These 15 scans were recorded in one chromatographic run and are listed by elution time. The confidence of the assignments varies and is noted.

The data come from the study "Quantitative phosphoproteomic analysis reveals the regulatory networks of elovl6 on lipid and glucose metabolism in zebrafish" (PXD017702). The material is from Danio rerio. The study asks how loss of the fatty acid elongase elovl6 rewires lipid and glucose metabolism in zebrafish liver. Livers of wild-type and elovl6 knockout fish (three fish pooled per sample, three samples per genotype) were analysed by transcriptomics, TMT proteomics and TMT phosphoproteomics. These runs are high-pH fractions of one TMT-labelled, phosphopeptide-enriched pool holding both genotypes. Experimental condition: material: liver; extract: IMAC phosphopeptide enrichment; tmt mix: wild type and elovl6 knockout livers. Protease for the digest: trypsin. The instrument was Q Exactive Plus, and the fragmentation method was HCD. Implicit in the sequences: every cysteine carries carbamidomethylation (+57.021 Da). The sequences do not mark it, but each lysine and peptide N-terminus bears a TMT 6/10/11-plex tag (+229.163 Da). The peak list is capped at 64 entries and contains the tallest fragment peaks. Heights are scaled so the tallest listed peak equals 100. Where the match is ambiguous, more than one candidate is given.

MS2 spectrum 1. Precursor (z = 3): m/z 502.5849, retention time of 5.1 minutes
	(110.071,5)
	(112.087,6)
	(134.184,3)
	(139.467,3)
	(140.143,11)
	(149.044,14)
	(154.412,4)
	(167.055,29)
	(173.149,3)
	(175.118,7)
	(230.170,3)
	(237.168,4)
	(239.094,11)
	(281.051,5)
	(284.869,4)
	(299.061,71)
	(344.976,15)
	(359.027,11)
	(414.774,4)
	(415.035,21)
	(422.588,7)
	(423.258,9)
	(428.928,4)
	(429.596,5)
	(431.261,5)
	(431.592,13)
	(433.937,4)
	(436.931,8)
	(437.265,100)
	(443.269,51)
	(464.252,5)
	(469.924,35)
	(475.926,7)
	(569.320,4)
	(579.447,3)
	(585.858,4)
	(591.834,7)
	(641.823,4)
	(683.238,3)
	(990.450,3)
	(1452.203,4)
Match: unidentified

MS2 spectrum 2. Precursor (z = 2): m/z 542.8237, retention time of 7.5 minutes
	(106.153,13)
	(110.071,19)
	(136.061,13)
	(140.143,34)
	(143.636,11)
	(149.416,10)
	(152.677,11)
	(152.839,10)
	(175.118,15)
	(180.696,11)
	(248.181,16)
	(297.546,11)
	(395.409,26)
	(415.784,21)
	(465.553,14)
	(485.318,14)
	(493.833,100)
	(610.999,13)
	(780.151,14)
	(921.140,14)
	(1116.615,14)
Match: no confident match

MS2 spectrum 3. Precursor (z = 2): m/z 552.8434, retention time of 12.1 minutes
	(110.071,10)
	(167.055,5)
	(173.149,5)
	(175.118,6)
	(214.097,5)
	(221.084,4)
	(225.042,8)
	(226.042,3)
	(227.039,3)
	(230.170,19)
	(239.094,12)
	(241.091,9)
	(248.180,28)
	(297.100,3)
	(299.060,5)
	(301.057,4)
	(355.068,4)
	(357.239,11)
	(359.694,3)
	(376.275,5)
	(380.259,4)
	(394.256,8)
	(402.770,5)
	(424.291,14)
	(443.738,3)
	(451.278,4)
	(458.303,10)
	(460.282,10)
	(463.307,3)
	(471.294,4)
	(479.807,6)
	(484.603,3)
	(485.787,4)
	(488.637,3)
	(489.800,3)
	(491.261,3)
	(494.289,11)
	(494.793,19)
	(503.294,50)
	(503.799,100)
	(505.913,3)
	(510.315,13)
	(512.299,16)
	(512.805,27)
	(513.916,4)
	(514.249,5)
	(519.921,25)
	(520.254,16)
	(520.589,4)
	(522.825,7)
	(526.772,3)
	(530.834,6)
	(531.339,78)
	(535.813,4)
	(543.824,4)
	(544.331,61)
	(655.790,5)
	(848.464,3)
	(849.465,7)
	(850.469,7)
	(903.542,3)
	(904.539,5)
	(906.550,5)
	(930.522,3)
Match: not identified

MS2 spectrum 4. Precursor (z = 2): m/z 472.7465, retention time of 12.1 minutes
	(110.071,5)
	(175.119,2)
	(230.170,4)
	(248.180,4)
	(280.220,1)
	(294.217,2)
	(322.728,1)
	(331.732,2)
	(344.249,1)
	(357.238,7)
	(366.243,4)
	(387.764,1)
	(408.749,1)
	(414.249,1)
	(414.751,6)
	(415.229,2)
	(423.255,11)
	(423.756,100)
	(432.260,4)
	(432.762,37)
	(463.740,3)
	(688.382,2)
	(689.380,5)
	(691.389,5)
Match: unknown

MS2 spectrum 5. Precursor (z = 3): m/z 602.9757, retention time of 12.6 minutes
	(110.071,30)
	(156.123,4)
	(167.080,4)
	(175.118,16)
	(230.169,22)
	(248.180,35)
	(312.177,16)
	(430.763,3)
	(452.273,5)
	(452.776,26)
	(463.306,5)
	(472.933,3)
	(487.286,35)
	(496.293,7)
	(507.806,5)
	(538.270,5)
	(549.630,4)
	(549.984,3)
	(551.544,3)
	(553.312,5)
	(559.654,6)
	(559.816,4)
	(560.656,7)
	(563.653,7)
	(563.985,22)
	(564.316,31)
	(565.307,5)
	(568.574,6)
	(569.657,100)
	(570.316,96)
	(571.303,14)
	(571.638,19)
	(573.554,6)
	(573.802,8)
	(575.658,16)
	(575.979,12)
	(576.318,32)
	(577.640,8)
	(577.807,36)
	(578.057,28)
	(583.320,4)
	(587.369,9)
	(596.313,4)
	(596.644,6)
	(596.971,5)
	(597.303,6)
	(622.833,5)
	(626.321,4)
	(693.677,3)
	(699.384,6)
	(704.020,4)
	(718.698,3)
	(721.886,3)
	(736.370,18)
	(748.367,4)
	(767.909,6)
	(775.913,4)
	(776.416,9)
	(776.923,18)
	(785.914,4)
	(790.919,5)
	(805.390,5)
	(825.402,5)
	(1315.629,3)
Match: TKTDS[+79.9663]PTPEHR, 0.60
Assigned peaks:
y1: 175.118
y2: 312.177
y4: 538.270
y6: 736.370
b4^2: 452.776
b9^2: 748.367
y7-H3PO4: 805.390
b5-H3PO4^2: 487.286
b7-H2O^2: 626.321
b9-H3PO4^2: 699.384
b10-H3PO4^2: 767.909
parent-H3PO4^3: 570.316
parent-H2O^3: 596.971
parent-NH3^3: 597.303
imm(H): 110.071
intact tag: 230.169

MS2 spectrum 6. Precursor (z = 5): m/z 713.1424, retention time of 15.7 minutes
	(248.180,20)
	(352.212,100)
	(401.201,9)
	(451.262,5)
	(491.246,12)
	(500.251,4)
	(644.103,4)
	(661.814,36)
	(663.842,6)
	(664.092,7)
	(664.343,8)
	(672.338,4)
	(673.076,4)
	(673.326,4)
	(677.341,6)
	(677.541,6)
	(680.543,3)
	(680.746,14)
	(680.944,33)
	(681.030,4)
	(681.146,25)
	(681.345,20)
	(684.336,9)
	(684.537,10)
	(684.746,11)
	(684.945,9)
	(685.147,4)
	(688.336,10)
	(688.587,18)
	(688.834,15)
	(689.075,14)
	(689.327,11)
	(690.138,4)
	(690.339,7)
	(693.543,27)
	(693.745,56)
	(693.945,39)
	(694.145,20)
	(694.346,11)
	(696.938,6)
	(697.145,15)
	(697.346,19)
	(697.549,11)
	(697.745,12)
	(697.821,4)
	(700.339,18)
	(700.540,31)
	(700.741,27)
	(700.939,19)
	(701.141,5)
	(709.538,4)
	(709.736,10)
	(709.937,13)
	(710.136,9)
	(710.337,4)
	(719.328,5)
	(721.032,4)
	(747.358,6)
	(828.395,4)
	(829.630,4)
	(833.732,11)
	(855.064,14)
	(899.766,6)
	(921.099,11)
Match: no reliable match

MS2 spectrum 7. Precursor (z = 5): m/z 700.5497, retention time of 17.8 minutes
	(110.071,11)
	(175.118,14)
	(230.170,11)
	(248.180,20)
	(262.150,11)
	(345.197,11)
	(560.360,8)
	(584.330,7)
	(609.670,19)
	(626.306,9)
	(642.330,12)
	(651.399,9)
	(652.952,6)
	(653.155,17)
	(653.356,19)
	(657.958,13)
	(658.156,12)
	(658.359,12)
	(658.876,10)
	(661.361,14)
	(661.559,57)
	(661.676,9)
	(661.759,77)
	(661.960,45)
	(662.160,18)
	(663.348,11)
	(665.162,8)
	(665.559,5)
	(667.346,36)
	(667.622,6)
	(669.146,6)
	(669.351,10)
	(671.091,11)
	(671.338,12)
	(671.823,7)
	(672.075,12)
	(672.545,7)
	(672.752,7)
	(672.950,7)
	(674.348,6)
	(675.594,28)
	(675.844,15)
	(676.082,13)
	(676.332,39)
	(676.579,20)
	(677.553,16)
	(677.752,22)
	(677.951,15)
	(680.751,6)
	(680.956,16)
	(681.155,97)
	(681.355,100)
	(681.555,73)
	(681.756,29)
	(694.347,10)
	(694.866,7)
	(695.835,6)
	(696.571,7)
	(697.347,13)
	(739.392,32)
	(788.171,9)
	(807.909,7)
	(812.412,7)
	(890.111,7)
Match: no reliable match

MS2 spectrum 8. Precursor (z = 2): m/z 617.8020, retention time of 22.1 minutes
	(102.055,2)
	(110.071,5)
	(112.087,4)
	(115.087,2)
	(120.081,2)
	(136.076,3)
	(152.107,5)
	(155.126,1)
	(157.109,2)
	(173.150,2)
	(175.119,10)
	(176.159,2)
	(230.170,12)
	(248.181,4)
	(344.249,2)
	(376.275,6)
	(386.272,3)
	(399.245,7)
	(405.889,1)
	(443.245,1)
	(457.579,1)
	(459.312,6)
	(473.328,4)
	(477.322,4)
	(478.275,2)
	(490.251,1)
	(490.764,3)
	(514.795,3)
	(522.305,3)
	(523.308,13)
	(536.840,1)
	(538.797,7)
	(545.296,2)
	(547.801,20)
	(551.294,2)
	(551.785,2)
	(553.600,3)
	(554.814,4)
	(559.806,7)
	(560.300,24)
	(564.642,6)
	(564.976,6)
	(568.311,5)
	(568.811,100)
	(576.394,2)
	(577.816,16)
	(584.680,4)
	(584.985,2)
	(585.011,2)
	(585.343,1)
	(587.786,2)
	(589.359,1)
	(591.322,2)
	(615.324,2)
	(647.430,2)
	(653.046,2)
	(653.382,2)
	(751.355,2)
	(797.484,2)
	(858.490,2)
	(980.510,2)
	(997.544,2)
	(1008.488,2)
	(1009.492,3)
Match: RCS[+79.9663]LFSR, 0.60; or RCSLFS[+79.9663]R, 0.05
Assigned peaks (first sequence):
y1: 175.119
y4: 522.305
b1: 386.272
y1-H2O: 157.109
y5-H3PO4: 591.322
y6-H3PO4: 751.355
b3-H3PO4: 615.324
parent-H3PO4^2: 568.811
imm(R-NH3): 112.087
imm(F): 120.081
intact tag: 230.170

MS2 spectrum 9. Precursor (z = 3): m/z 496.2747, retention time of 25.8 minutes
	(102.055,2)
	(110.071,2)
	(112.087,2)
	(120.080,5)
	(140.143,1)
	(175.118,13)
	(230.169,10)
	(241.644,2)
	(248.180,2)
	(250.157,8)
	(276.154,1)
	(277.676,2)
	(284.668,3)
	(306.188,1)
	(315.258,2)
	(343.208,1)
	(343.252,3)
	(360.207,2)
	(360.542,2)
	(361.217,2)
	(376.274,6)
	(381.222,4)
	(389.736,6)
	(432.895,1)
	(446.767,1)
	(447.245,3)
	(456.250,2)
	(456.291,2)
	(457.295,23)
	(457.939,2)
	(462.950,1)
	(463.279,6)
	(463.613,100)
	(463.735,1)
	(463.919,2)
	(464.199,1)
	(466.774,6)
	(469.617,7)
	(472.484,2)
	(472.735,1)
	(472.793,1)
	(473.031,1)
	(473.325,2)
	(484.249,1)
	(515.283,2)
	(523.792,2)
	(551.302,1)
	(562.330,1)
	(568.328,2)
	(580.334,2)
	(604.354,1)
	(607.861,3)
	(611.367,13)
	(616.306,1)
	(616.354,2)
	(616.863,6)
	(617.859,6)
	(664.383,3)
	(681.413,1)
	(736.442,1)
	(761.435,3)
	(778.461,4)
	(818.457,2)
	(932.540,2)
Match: LNPGPLS[+79.9663]PARR, 0.98
Taxon: Danio rerio
Assigned peaks:
y1: 175.118
y4^2: 250.157
b1: 343.252
b2: 457.295
b4: 611.367
y4-NH3^2: 241.644
y5-H3PO4: 568.328
y5-H3PO4^2: 284.668
y6-H3PO4: 681.413
y7-H3PO4: 778.461
y7-H3PO4^2: 389.736
y9-H3PO4: 932.540
y9-H3PO4^2: 466.774
y10-H3PO4^2: 523.792
b10-H3PO4^2: 607.861
a1: 315.258
parent-H3PO4^3: 463.613
imm(R-NH3): 112.087
intact tag: 230.169

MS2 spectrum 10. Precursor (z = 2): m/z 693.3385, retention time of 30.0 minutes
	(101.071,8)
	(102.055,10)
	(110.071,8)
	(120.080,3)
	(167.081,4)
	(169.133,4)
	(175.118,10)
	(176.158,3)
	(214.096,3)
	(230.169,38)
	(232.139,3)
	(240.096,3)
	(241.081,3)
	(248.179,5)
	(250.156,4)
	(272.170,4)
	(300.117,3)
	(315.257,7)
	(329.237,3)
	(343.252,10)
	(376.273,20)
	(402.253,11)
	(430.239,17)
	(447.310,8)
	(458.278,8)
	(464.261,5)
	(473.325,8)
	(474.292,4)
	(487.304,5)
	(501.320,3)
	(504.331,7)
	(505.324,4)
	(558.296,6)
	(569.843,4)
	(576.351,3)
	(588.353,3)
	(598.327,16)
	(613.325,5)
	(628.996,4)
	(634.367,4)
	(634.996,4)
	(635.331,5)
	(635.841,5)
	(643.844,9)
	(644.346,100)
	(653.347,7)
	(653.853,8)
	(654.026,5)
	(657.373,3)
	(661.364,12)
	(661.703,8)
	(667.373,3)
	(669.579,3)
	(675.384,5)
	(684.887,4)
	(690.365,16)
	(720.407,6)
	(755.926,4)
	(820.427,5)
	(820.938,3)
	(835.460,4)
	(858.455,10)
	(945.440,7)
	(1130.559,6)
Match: IMTDVS[+79.9663]PTGR, 0.90
Taxon: Danio rerio
Assigned peaks:
y1: 175.118
y2: 232.139
y4: 430.239
b1: 343.252
b2: 474.292
b4: 690.365
y6-H3PO4: 598.327
y9-H3PO4: 945.440
b6-H3PO4: 858.455
a1: 315.257
parent-H3PO4^2: 644.346
intact tag: 230.169

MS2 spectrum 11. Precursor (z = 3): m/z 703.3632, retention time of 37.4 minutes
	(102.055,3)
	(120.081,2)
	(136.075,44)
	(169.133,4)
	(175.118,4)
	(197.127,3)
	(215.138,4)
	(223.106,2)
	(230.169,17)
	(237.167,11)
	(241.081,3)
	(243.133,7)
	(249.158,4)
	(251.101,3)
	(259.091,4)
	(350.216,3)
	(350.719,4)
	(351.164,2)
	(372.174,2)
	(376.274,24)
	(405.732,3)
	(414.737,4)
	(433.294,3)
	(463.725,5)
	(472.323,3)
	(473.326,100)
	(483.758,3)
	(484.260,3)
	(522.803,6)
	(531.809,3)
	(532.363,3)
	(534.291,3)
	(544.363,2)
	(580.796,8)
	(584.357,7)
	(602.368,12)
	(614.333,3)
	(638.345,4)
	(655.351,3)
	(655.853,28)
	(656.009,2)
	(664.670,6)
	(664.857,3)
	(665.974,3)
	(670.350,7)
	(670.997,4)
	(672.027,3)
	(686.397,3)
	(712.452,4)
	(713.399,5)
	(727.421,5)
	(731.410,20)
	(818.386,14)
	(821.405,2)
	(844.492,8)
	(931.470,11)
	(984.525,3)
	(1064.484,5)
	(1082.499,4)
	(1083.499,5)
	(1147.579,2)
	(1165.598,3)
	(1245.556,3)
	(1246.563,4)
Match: no peptide assigned

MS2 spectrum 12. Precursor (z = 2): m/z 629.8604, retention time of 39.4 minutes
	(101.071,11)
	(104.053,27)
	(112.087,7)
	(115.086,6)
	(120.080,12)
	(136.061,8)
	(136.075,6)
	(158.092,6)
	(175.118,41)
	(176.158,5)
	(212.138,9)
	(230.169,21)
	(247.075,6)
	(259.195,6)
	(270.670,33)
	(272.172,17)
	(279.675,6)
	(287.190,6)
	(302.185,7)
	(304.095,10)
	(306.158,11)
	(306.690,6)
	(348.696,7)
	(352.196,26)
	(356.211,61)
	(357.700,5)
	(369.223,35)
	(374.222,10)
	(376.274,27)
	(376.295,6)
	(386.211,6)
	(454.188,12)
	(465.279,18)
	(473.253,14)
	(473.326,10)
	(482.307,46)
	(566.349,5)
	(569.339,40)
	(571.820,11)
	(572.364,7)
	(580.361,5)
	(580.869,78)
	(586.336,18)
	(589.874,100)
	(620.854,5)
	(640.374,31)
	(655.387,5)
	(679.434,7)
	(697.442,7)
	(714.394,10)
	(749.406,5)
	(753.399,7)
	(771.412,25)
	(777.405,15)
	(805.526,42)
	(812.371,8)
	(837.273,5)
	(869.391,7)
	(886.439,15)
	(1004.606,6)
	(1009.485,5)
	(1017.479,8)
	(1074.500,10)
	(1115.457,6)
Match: GS[+79.9663]PIIPPLR, 0.80
Assigned peaks:
y1: 175.118
y4: 482.307
y7: 805.526
b1: 287.190
b2: 454.188
b5: 777.405
y1-NH3: 158.092
y4-NH3: 465.279
b2-H3PO4: 356.211
b4-H3PO4: 566.349
b5-H3PO4: 679.434
a1: 259.195
parent-H3PO4^2: 580.869
parent-H2O^2: 620.854
imm(R-NH3): 112.087
intact tag: 230.169

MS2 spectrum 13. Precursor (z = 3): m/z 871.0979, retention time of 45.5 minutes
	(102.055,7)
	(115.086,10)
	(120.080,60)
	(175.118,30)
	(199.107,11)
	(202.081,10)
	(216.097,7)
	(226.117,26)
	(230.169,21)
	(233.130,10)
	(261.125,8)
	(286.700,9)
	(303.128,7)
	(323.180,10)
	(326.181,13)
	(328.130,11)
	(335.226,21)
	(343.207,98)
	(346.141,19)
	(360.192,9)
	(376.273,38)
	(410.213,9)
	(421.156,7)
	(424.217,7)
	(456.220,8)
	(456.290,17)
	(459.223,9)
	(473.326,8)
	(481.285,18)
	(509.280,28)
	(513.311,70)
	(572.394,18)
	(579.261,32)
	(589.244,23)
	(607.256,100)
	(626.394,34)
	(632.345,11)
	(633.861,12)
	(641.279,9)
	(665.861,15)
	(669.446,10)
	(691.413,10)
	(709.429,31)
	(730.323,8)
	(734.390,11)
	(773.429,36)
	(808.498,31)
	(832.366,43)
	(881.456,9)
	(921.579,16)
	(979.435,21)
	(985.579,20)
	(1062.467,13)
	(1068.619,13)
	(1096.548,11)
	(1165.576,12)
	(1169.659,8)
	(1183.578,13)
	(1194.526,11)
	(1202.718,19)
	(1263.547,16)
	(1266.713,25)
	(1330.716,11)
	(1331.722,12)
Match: no confident match

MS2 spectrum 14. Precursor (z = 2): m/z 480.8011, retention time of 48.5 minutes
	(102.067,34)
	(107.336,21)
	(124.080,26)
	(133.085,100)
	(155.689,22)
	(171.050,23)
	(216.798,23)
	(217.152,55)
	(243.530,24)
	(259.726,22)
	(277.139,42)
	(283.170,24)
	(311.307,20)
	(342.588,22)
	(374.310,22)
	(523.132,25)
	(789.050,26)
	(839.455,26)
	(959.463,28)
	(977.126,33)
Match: unassigned

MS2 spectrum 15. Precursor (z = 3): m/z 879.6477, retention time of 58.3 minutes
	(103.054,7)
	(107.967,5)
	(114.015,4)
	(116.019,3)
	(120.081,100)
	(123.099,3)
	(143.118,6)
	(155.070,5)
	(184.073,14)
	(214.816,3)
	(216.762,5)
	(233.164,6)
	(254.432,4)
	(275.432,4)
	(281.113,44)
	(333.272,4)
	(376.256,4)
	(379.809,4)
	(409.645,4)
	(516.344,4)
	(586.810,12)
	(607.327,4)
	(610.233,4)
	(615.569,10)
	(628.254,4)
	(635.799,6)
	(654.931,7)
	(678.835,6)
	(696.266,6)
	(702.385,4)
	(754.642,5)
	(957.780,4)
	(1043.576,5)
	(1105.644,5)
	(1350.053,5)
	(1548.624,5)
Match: none found